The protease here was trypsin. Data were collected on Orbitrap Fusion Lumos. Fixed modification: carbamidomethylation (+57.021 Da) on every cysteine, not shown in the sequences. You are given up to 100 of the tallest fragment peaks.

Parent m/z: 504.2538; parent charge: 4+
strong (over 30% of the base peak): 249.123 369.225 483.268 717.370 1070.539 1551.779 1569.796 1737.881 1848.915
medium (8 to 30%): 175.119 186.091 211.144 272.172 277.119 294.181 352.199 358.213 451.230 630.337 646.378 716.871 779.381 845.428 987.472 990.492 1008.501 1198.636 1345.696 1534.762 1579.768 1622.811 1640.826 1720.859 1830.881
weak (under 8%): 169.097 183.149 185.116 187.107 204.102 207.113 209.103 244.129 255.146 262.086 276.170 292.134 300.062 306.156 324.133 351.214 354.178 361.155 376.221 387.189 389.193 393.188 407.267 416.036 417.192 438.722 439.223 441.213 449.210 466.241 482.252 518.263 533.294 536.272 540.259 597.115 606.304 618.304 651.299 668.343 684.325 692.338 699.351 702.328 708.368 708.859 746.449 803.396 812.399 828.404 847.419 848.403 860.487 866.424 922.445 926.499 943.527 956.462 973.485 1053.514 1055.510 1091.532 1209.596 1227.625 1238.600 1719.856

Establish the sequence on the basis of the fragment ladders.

With m/z 504.2538 and charge 4+, the precursor has a neutral mass of 2012.986 Da.

y series, C-terminal residue first, counted from water plus a proton (19.018):
y1 175.119: +156.101 = R
y2 272.172: +97.053 = P
y3 369.225: +97.053 = P
y4 483.268: +114.043 = N
y5 630.337: +147.069 = F
y6 717.370: +87.033 = S
y7 845.428: +128.058 = Q
y8 973.485: +128.057 = Q
y9 1070.539: +97.054 = P
y10 1198.636: +128.097 = K
y11 1345.696: +147.060 = F
y13 1569.796: +224.100 = a gap that fits H + S (order open)
y14 1640.826: +71.030 = A
y15 1737.881: +97.055 = P
What remains between the final y ion and the whole peptide (MH+)? 276.11 = a gap that fits E + F (order open)

These steps get as far as [gap 276.11]PA[gap 224.100]FKPQQSFNPPR, leaving the gaps open.

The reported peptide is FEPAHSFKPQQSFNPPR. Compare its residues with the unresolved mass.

276.11: FE, 276.111 by calculation
224.100: HS, 224.091 by calculation
Whole peptide: calculated 2012.986 Da, measured 2012.986.

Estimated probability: 0.99
Marked peaks:
y13	1569.796
y9	1070.539
a2	249.123
y6	717.370
y3	369.225
y13-H2O	1551.779
y15	1737.881
y16-H2O	1848.915
y4	483.268
y7	845.428
y14	1640.826
y12(2+)	716.871
b2	277.119
y5	630.337
y10	1198.636
y2	272.172
y14-H2O	1622.811
y11	1345.696
y3-NH3	352.199
y1	175.119
y15-NH3	1720.859
internal PAH	306.156
y9-NH3	1053.514
y8	973.485
internal AH	209.103
y7-NH3	828.404
internal PQQ	354.178
y4-NH3	466.241
internal PAHSF	540.259
y3(2+)	185.116
y8-NH3	956.462
internal FK	276.170
y3-H2O	351.214
internal PAHS	393.188
y2-NH3	255.146
internal PA	169.097
y14-NH3(2+)	812.399
b12-NH3(2+)	684.325
internal PQQS	441.213